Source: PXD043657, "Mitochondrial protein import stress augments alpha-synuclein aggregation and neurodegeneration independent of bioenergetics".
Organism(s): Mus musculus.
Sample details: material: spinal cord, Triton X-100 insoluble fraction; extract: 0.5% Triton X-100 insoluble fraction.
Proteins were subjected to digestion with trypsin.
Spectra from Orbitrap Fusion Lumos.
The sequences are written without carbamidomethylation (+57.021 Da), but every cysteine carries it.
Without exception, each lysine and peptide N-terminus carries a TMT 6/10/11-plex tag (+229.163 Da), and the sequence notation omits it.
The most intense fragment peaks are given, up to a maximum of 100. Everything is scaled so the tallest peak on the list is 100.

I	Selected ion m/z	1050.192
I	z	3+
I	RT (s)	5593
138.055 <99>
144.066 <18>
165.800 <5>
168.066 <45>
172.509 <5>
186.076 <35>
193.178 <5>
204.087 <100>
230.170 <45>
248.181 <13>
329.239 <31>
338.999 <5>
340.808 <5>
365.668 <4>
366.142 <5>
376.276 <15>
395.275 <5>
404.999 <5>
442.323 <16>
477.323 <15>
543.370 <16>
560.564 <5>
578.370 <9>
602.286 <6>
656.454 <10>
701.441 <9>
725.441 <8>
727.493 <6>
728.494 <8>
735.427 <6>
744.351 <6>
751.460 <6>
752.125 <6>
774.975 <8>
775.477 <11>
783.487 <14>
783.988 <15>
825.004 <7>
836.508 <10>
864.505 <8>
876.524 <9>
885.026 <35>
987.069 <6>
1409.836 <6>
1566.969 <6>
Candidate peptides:
* VLTLANFTTK carrying about 1582 Da of N-glycan of unsettled composition, taking the precursor as the M+1 isotope peak (high)
Precursor neutral mass: 3147.554 Da
Fragment annotation:
HexNAc fragment: 138.055
HexNAc fragment: 144.066
HexNAc-2H2O: 168.066
HexNAc-H2O: 186.076
HexNAc: 204.087
whole tag: 230.170
b1: 329.239
HexHexNAc: 366.142
y1: 376.276
b2: 442.323
y2: 477.323
b3: 543.370
y3: 578.370
b4: 656.454
y4: 725.441
b5: 727.493
Y0^2: 783.487
Y0^2+i: 783.988
Y1^2: 885.026